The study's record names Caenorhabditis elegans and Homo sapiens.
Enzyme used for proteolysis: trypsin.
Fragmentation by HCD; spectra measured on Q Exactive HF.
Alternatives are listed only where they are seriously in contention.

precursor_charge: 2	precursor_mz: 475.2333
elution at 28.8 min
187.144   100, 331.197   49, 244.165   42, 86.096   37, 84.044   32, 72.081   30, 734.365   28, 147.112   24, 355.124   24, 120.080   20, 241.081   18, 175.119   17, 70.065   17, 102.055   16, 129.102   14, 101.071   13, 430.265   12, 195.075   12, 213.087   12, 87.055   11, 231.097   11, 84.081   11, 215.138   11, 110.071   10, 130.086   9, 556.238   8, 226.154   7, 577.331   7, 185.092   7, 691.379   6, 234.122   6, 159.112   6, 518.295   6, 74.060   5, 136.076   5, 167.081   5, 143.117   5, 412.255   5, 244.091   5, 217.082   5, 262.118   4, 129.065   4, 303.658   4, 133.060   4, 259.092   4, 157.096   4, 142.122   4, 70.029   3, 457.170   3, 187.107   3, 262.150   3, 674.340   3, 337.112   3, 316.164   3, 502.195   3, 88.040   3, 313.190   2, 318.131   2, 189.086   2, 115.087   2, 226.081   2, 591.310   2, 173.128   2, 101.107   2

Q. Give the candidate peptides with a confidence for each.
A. EENFVSPK, probability 0.99

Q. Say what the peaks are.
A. P immonium 70.065, V immonium 72.081, E-H2O immonium 84.044, K-NH3 immonium 84.081, N immonium 87.055, K immonium 101.107, a1 102.055, F immonium 120.080, y1-H2O 129.102, y1-NH3 130.086, y1 147.112, internal SP-CO 157.096, internal VS-CO 159.112, internal SP-H2O 167.081, internal SP 185.092, internal VS 187.107, internal EN-H2O 226.081, y2-H2O 226.154, a2 231.097, internal NF-CO 234.122, b2-H2O 241.081, internal EN 244.091, y2 244.165, b2 259.092, internal NF 262.118, y3-H2O 313.190, y3 331.197, b3-H2O 355.124, y4-H2O 412.255, y4 430.265, b4-H2O 502.195, y5 577.331, y6 691.379

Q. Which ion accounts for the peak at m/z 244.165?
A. m/z 244.165 represents y2, namely the last 2 residues (PK), charge 1+.